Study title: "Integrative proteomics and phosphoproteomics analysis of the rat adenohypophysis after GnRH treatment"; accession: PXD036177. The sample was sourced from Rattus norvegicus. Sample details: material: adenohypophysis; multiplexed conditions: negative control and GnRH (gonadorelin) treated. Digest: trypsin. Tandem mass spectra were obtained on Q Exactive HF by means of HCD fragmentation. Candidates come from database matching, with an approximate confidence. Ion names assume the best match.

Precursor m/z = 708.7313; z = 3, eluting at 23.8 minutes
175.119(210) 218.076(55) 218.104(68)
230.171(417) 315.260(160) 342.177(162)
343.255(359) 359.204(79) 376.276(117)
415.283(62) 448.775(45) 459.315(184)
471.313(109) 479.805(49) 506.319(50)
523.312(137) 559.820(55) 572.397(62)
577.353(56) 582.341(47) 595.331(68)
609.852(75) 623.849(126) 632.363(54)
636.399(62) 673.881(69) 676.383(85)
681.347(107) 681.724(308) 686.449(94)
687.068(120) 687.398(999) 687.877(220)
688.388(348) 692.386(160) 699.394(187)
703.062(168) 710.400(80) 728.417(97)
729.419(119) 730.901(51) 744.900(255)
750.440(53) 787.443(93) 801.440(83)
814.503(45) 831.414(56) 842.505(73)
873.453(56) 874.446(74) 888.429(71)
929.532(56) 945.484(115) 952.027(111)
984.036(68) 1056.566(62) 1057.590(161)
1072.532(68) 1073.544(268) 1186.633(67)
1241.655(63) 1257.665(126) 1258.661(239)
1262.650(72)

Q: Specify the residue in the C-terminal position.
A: Lysine (K).

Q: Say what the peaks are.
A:
p-CH4SO^3 687.398
intact tag 230.171
b8^2 744.900
b7^2 687.877
y2-CH4SO 459.315
p-NH3^3 703.062
y2 523.312
b6^2 623.849
y1 376.276
b9^2 801.440
b3^2 415.283
y3-CH4SO 572.397
y3 636.399
b5^2 559.820
y4 750.440
b4^2 479.805
y5-CH4SO 814.503

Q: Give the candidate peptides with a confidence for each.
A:
- [+229.1629]-K[+229.1629]IEEC[+57.0215]QQNIM[+15.9949]K[+229.1629] | 99%

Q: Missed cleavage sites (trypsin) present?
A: 1 (after K1).

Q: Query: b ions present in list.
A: b3, b4, b5, b6, b7, b8 and b9.

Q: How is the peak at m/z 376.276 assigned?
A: Peak at m/z 376.276, assigned y1: the last residue (K), charge 1+.

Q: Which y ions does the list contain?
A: y1, y2, y3 and y4.